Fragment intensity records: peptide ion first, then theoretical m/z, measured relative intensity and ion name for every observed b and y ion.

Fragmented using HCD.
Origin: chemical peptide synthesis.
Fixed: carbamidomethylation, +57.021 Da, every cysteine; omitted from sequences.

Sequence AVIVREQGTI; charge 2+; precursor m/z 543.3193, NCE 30
(915.526,100) y8
(802.442,60) y7
(171.113,54) b2
(132.102,30) y1
(703.373,30) y6
(796.468,24) b7
(954.537,20) b9
(853.489,19) b8
(284.197,18) b3
(233.150,16) y2
(458.267,9) y8^2
(668.409,7) b6

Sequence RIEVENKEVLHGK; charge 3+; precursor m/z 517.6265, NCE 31
(682.388,100) y6
(627.346,99) b5
(674.373,78) b11^2
(553.346,60) y5
(741.389,58) b6
(499.767,52) b8^2
(204.134,47) y2
(498.303,46) b4
(341.193,39) y3
(462.767,36) y8^2
(399.235,32) b3
(454.277,25) y4
(147.113,24) y1
(405.745,24) y7^2
(702.883,17) b12^2
(810.483,15) y7
(549.301,12) b9^2
(869.484,12) b7
(605.843,9) b10^2
(924.526,9) y8
(576.822,8) y10^2
(270.192,6) b2
(314.177,6) b5^2

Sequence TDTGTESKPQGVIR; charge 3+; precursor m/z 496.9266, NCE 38
(669.404,100) y6
(217.082,26) b2
(884.531,16) y8
(444.293,11) y4
(335.206,9) y6^2
(175.119,8) y1
(797.499,8) y7
(572.352,7) y5
(442.769,6) y8^2
(399.253,5) y7^2
(586.325,5) y11^2
(1013.574,5) y9
(557.814,4) y10^2
(636.849,4) y12^2
(288.203,3) y2
(318.130,3) b3
(507.291,3) y9^2
(375.151,2) b4
(387.271,1) y3
(1114.621,1) y10

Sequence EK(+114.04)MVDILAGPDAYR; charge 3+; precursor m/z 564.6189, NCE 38
(749.358,100) y7
(678.321,96) y6
(409.219,71) y3
(621.299,49) y5
(524.246,46) y4
(311.153,35) y5^2
(830.408,32) b6
(717.324,22) b5
(175.119,21) y1
(372.188,14) b2
(862.442,11) y8
(338.182,8) y2
(339.664,8) y6^2
(503.228,8) b3
(602.297,4) b4
(943.492,2) b7
(359.165,1) b5^2